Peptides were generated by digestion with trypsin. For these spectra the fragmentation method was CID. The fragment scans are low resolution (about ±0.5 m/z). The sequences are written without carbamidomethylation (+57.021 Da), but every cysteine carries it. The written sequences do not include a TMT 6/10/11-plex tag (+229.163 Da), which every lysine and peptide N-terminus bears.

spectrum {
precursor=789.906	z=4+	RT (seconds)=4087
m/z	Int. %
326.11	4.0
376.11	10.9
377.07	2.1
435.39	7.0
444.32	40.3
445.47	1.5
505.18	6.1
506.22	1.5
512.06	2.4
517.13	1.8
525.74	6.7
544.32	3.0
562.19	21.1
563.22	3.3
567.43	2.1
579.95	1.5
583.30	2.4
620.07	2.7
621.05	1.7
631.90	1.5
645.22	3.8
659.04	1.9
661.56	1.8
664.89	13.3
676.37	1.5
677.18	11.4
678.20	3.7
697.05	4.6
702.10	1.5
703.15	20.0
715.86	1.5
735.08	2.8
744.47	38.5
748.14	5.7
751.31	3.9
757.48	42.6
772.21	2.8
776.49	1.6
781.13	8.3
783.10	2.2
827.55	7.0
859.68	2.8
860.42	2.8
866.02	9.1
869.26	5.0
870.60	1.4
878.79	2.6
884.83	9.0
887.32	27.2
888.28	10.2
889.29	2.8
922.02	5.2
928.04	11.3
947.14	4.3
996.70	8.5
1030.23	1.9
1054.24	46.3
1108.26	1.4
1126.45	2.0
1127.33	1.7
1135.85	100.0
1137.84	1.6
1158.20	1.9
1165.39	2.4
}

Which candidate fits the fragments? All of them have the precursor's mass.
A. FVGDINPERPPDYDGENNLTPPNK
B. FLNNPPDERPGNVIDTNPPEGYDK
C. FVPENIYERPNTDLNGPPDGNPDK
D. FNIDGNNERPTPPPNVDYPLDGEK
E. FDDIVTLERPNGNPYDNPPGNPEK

Result: D, FNIDGNNERPTPPPNVDYPLDGEK.

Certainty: confident, 99%
Ion assignments: y1 +K = 376.11; y2 +E = 505.18; y3 +G = 562.19; y4 +D = 677.18; y6 +PL = 887.32; y6^2 = 444.32; y7^2 +Y = 525.74; y8 +D = 1165.39; y8^2 = 583.30; b9^2 = 645.22; b11^2 +PT = 744.47; b16^2 = 996.70; b17^2 +D = 1054.24; b18^2 +Y = 1135.85; y5-H2O = 772.21; y6-H2O = 869.26; b18-H2O^2 = 1126.45; y2 iso1 = 506.22; y3 iso1 = 563.22; y4 iso1 = 678.20; y6 iso1 = 888.28